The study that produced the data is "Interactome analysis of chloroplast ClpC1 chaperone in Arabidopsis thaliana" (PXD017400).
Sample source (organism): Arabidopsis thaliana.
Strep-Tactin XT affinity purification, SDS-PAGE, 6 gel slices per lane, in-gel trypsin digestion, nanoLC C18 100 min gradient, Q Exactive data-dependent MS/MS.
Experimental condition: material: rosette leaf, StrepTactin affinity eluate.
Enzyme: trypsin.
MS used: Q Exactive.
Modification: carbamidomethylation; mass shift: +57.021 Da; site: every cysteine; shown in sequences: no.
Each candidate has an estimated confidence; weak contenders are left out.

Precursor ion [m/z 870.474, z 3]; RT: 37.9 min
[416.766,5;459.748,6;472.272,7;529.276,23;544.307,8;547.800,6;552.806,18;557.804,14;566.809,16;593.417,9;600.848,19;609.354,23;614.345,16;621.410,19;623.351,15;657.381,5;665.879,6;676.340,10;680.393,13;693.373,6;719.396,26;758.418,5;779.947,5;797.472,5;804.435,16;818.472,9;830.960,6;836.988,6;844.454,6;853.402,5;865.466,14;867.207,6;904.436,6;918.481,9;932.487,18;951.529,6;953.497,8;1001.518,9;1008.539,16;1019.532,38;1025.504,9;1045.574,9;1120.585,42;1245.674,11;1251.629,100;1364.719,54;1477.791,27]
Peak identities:
mz,ion
719.396,y7+
818.472,y8+ +V
932.487,y9+ +N
1120.585,y11+ +TS
1251.629,y12+ +M
1364.719,y13+ +I
1477.791,y14+ +L
529.276,b5+
676.340,b6+ +F
804.435,b7+ +K
918.481,b8+ +N
459.748,b8++
1019.532,b9+ +T
566.809,b10++ +L
1245.674,b11+ +L
623.351,b11++
1001.518,b9-H2O+
557.804,b10-H2O++
614.345,b11-H2O++
Candidate: GRTVDFKNTLLIMTSNVGSSVIEK
Probability correct: 99%
Mods: none; Chemical formula: C113H193N31O37S; Explained intensity: 64%